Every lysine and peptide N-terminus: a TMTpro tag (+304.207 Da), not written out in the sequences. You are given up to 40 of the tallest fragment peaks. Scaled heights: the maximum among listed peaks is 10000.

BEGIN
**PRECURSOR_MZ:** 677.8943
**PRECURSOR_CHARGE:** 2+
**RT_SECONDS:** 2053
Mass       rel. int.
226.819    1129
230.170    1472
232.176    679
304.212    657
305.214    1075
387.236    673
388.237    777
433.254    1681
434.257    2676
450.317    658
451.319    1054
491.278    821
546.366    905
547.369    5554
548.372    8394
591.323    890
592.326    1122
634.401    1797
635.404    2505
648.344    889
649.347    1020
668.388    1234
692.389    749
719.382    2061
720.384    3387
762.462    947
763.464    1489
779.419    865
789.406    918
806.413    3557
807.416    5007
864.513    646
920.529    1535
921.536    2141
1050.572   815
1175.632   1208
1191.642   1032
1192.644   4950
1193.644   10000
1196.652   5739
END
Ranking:
* EGTGASPK	0.99
Mods: only the fixed ones
Formula: C46[13C]14H101N11[15N]4O19
Organism: Bdellovibrio bacteriovorus
Neutral mass: 1353.774 Da
Residues whose order the peaks leave open: none
Peak assignments: 548.372 = y2, 807.416 = b6, 720.384 = b5, 434.257 = b1, 635.404 = y3, 921.536 = y7, 763.464 = y5, 592.326 = b3, 305.214 = intact tag, 451.319 = y1, 649.347 = b4, 789.406 = b6-H2O, 779.419 = a6, 491.278 = b2, 692.389 = a5, 864.513 = y6

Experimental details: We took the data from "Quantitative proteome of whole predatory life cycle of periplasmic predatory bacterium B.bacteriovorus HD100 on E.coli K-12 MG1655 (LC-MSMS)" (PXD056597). The sample was prepared from Bdellovibrio bacteriovorus HD100. Protease for the digest: trypsin. Measured on Orbitrap Fusion Lumos.